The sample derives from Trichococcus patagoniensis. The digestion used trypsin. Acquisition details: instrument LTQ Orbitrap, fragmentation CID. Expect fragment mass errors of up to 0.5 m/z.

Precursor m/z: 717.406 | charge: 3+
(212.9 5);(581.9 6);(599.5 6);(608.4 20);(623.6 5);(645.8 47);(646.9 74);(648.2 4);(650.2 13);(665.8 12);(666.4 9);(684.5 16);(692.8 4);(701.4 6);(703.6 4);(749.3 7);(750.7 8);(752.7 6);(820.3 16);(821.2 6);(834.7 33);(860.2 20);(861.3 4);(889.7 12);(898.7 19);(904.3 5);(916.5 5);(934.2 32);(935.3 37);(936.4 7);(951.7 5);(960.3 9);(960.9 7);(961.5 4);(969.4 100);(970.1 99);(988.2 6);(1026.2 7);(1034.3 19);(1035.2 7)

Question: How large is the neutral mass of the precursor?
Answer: Computed: 2149.196 Da. Method: (m/z − 1.00728) × 3.

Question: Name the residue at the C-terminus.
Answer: K, lysine.

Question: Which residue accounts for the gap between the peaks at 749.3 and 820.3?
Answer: A gap of 71.0 fits alanine (A), residue mass 71.0.

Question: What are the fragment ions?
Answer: b(2) 212.9 | y(11)(2+) 581.9 | b(11)(2+) 608.4 | y(12)(2+) 645.8 | y(18)(3+) 646.9 | y(6) 650.2 | b(12)(2+) 665.8 | y(19)(3+) 684.5 | b(13)(2+) 701.4 | y(7) 749.3 | b(14)(2+) 750.7 | y(14)(2+) 752.7 | y(8) 820.3 | y(8) iso1 821.2 | y(15)(2+) 834.7 | b(8) 860.2 | b(8) iso1 861.3 | y(16)-H2O(2+) or y(16)-NH3(2+) 889.7 | y(16)(2+) 898.7 | b(17)(2+) 916.5 | y(17)(2+) 934.2 | y(9) 935.3 | y(9) iso1 936.4 | b(18)(2+) 951.7 | a(9) or y(18)-H2O(2+) 960.3 | y(18)(2+) 969.4 | y(19)(2+) 1026.2 | y(10) 1034.3 | y(10) iso1 1035.2

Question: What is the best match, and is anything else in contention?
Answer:
* VIAAQYVDKKVDAVMTVATK, 0.99

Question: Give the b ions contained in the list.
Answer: b2, b8, b11, b12, b13, b14, b17 and b18.

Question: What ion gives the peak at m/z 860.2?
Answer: The ion observed at m/z 860.2 is b(8). It represents the first 8 residues (VIAAQYVD), charge 1+.